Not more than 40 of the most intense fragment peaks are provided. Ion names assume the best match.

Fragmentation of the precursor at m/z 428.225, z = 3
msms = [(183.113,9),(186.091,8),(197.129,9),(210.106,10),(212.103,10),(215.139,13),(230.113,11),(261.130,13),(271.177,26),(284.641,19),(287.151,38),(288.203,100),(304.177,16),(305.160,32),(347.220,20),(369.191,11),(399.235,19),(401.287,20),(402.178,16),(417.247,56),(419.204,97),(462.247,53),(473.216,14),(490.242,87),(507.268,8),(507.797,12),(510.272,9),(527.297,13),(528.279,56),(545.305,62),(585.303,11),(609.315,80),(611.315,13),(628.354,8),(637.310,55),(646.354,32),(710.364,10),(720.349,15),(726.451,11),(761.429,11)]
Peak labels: [(210.106, "b(3)^2"), (212.103, "internal TQ-18"), (230.113, "internal TQ"), (271.177, "y(2)-17"), (287.151, "b(2)-17"), (288.203, "y(2)"), (304.177, "b(2)"), (399.235, "y(3)-18"), (402.178, "b(3)-17"), (417.247, "y(3)"), (419.204, "b(3)"), (462.247, "a(4)"), (473.216, "b(4)-17"), (490.242, "b(4)"), (527.297, "y(4)-18"), (528.279, "y(4)-17"), (545.305, "y(4)"), (609.315, "a(5)"), (637.310, "b(5)"), (646.354, "y(5)"), (720.349, "b(6)-18")]
Top candidate: FRDAFTQELR (confident)
Elemental formula: C57H87N17O17
Calculated monoisotopic mass: 1281.6466 Da
Matched intensity: 78%
Backbone bonds with an ion: 7 of 9
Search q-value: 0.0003
Source protein: Protein NCBP2AS2 (NCBP2AS2, Q69YL0)
Residues: 69-78
Protein's organism: Homo sapiens
Observed mass: 1281.653 Da

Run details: Material from Homo sapiens was analysed. Sample details: material: cells (anti-HA immunoprecipitate); genotype: empty vector; treatment: GFP control; medium: DMEM high glucose with 10% FBS; extract: anti-HA pull-down, on-bead tryptic digest. The protease here was trypsin. The measurements used Q Exactive as the mass spectrometer and HCD for fragmentation.